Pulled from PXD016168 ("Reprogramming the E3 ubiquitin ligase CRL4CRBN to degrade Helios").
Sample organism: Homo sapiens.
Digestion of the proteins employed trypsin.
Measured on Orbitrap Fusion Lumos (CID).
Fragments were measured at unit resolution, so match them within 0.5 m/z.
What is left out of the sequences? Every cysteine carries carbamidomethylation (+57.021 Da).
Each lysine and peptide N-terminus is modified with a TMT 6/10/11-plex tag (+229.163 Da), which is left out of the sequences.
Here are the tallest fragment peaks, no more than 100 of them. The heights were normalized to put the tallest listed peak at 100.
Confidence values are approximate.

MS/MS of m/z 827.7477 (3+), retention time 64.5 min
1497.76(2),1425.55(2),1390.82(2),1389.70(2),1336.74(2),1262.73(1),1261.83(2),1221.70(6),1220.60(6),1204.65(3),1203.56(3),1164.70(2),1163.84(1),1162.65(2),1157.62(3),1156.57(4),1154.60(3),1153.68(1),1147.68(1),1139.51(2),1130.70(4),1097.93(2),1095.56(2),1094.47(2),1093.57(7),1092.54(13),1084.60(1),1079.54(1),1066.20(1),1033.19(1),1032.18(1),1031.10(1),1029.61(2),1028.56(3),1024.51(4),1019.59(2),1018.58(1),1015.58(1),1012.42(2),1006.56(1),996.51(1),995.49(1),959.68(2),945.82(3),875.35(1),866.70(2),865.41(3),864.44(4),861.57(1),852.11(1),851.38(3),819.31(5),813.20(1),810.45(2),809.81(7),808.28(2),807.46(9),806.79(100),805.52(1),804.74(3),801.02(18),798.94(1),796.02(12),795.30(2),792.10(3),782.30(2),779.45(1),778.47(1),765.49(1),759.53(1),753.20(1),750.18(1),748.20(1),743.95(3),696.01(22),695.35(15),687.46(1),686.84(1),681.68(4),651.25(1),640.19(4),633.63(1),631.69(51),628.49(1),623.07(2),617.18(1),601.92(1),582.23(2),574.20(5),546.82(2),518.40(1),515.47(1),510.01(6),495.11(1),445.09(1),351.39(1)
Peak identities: 631.69 (b7++); 695.35 (b8++); 1092.54 (y9+); 807.46 (y6+); 1093.57 (y9+ isotope); 1220.60 (y10+); 510.01 (b5++); 1221.70 (y10+ isotope); 864.44 (y7+); 743.95 (b9++); 865.41 (y7+ isotope); 1203.56 (y10-NH3+); 1389.70 (b8+); 808.28 (y6+ isotope); 1390.82 (b8+ isotope); 866.70 (b12++)
Sequence: KNTSEQDQPMGGWEM(+15.99)IR
Match probability: 98%
Mods: oxidation on M15; Formula: C99[13C]8H171N27[15N]2O34S2; Theoretical neutral mass: 2480.2194 Da; Mass error: +0.8 ppm; Share of listed intensity explained: 31%; Bond coverage: 7 of 16; Protein match: Lamin-B1 (LMNB1, P20700); Residues: 457-473; Organism: Homo sapiens; Neutral mass: 2480.221 Da; Termini: one end was not made by the enzyme; Residues the ladder does not order: K1-E5, Q6-D7, W13-R17